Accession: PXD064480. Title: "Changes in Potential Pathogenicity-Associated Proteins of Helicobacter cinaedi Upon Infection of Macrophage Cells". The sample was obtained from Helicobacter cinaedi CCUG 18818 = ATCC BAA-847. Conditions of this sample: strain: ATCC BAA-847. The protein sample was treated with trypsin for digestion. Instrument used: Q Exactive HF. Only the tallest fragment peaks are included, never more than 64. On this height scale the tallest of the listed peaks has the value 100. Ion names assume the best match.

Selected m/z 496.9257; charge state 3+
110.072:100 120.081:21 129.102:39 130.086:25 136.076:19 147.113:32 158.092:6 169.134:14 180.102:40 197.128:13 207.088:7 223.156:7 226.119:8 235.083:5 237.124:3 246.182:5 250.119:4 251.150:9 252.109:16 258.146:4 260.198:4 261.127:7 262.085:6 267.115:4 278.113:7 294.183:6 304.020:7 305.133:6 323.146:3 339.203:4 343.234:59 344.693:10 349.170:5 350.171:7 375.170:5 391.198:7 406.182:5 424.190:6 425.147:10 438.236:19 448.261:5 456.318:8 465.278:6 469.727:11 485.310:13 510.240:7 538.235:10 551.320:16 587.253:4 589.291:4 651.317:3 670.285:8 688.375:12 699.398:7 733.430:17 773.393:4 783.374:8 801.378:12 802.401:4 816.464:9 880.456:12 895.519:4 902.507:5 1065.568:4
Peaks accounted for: 110.072 imm. H; 129.102 y(1)-H2O; 147.113 y(1); 130.086 y(1)-NH3; 120.081 imm. F; 136.076 imm. Y; 438.236 y(4); 252.109 b(2); 551.320 y(5); 801.378 b(7); 688.375 y(6); 469.727 b(8)(2+); 344.693 y(6)(2+); 251.150 internal LH; 783.374 b(7)-H2O; 670.285 b(6)-H2O; 223.156 internal LH-CO; 294.183 y(2); 424.190 b(4); 305.133 b(3)-H2O; 465.278 internal TLHI; 406.182 b(4)-H2O; 902.507 y(8); 235.083 b(2)-NH3; 587.253 b(5); 589.291 b(11)-H2O(2+); 258.146 internal IGS; 773.393 a(7); 1065.568 y(9); 323.146 b(3)
Top candidate: HNATYTLHIGSFK [0.99]
Modifications: none
Elemental formula: C68H101N19O19
Calculated monoisotopic mass: 1487.7521 Da
Error: +2.1 ppm
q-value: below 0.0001
Protein: Selenocysteine-specific elongation factor (selB, A0AAI8MP16)
Residues: 297-309
Protein's organism: Helicobacter cinaedi
Stretches of unproven order: H1-N2, T6-L7, G10-S11
Probably mixed in: IM[Oxidation]NYIPVK/2 at m/z 497.28, with 246.182 y(2); 261.127 b(2); 343.234 y(3); 375.170 b(3); 456.318 y(4); 538.235 b(4); 651.317 b(5); 880.456 y(7)